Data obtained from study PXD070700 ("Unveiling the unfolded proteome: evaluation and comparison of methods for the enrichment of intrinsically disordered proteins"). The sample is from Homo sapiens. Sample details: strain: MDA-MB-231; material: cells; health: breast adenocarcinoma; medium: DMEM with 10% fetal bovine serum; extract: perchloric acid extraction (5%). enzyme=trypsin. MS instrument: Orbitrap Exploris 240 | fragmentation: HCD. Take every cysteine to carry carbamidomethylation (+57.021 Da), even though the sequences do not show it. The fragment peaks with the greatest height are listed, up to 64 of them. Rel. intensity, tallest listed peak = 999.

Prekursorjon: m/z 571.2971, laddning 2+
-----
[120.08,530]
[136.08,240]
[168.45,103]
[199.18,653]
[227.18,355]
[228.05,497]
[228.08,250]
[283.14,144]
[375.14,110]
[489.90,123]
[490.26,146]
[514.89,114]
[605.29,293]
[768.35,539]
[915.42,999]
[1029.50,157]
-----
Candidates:
1. LLFYDEVSR - 99%
Monoisotopic mass: 1140.5815 Da; Share of listed intensity explained: 72%; Cleavages seen: 4 of 8; Protein: Serine/threonine-protein kinase 11-interacting protein (STK11IP, Q8N1F8); Residues: 1034-1042; Order not fixed by the main ion series: E6-R9
Peak annotations: 120.08: immonium F | 136.08: immonium Y | 199.18: a2 | 227.18: b2 | 490.26: y4 | 605.29: y5 | 768.35: y6 | 915.42: y7